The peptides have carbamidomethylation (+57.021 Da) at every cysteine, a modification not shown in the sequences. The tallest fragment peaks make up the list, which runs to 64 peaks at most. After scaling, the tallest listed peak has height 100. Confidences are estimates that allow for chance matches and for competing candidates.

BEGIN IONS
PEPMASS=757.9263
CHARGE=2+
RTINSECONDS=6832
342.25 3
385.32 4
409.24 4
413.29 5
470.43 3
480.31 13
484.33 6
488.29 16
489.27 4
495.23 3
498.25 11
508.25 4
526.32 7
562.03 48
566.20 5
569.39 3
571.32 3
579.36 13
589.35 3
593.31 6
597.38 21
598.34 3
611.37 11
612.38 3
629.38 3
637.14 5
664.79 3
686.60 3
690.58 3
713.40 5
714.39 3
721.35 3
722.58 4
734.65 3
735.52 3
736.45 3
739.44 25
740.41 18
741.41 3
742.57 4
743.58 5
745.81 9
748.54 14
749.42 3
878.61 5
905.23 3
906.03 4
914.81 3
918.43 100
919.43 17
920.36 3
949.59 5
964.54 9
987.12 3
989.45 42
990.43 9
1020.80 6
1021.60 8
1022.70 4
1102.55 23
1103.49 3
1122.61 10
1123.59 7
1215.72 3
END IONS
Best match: VSLILAPALAACGMK (near certain, 99%)
Chemical formula: C67H119N17O18S2 | Monoisotopic mass: 1513.8360 Da | Share of listed intensity explained: 49% | Bond coverage: 7 of 14 | Measured neutral mass: 1513.838 Da | Order not fixed by the main ion series: V1-L3, P7-L9, C12-K15
Fragment ions: a4 = 385.32 | b4 = 413.29 | y4 = 495.23 | a5 = 498.25 | b5-H2O = 508.25 | b5 = 526.32 | y5 = 566.20 | a6 = 569.39 | b6-H2O = 579.36 | b6 = 597.38 | b6 isotope = 598.34 | y6 = 637.14 | b9 = 878.61 | y9 = 918.43 | y9 isotope = 919.43 | b10 = 949.59 | y10 = 989.45 | y10 isotope = 990.43 | y11 = 1102.55 | y11 isotope = 1103.49 | y12 = 1215.72

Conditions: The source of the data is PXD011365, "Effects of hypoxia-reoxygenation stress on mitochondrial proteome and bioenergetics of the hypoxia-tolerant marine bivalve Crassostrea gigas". The material is from Magallana gigas. The sample: material: gill mitochondria; extract: phosphoprotein-enriched mitochondrial proteins. The protease here was trypsin. Ions fragmented via CID. Fragment masses are of low resolution, good to about 0.5 m/z.